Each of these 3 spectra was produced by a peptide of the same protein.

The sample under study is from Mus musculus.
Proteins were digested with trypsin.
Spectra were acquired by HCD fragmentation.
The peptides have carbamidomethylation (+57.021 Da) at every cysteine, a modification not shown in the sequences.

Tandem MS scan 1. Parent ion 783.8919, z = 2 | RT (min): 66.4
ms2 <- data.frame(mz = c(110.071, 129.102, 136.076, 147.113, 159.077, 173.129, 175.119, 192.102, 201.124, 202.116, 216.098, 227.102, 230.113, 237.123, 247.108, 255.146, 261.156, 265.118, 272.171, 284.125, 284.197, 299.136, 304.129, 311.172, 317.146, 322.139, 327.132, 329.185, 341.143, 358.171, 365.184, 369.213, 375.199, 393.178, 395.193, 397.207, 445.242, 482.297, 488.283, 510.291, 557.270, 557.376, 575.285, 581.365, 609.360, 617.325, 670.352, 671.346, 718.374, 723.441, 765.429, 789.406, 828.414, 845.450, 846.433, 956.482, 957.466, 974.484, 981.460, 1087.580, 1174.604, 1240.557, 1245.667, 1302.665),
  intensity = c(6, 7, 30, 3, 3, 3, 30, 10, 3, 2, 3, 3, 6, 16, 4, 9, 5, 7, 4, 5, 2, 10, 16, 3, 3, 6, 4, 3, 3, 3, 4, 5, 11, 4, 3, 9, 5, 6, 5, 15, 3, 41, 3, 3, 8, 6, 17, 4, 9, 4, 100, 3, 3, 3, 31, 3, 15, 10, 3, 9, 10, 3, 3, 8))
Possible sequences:
1) YTGASLQGATQ(+0.98)LNNK (confidence 0.99)
Fragment assignments: 147.113 y1, 261.156 y2, 375.199 y3, 488.283 y4, 617.325 y5, 718.374 y6, 789.406 y7, 846.433 y8, 974.484 y9, 1087.580 y10, 1174.604 y11, 1302.665 y13, 265.118 b2, 322.139 b3, 393.178 b4, 129.102 y1-H2O, 358.171 y3-NH3, 828.414 y8-H2O, 956.482 y9-H2O, 957.466 y9-NH3, 247.108 b2-H2O, 304.129 b3-H2O, 575.285 b6-H2O, 237.123 a2, 365.184 a4, 216.098 internal-GAS, 230.113 internal-TGA, 311.172 internal-SLQ-H2O, 317.146 internal-TGAS, 329.185 internal-SLQ, 136.076 Imm-Y

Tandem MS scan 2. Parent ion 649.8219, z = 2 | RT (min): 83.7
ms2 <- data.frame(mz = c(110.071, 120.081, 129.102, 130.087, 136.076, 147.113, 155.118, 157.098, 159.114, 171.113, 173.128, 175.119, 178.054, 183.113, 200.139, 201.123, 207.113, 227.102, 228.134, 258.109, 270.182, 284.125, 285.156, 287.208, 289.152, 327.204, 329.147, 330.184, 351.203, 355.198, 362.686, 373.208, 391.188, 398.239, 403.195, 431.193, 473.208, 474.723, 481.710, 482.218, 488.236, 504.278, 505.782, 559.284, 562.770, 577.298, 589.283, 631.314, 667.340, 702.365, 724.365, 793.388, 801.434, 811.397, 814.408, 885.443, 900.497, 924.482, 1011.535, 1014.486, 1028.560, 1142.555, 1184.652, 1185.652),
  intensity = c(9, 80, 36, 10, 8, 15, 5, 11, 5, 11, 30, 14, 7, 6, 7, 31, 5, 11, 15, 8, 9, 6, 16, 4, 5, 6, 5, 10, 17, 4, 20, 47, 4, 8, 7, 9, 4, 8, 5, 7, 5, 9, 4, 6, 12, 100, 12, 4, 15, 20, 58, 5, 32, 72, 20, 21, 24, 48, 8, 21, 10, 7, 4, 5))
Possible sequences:
1) GVQEAFYLTDR (confidence 0.99)
Fragment assignments: 175.119 y1, 391.188 y3, 504.278 y4, 667.340 y5, 814.408 y6, 885.443 y7, 1014.486 y8, 1142.555 y9, 157.098 b2, 285.156 b3, 562.770 y9-H2O 2+, 129.102 a2, 329.147 internal-QEA, 120.081 Imm-F, 136.076 Imm-Y

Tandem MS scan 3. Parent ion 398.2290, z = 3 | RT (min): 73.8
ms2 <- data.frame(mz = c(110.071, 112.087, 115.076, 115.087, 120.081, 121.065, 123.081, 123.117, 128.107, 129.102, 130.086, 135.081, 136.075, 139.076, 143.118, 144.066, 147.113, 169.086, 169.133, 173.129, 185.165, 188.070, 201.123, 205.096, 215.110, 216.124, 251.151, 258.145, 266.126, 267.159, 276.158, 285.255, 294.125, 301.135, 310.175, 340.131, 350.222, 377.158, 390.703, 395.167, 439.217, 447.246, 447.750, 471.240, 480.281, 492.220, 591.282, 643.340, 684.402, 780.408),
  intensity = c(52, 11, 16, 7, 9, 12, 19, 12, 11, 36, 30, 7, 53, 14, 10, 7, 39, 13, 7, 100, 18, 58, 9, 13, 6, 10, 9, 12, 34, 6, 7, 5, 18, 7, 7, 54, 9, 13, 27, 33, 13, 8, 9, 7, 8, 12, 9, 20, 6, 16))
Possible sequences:
1) SLVLHYGLYK (confidence 0.99)
Fragment assignments: 147.113 y1, 310.175 y2, 480.281 y4, 643.340 y5, 780.408 y6, 390.703 y6 2+, 447.246 y7 2+, 201.123 b2, 129.102 y1-H2O, 130.086 y1-NH3, 173.129 a2, 110.071 Imm-H, 136.075 Imm-Y, 447.750 y7 2+ isotope

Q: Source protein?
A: Histone deacetylase 3 (Hdac3, O88895).

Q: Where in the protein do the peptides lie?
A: SLVLHYGLYK (34-43), YTGASLQGATQLNNK (107-121), GVQEAFYLTDR (176-186).

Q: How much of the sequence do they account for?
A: Out of 428 residues, 36; that is 8%.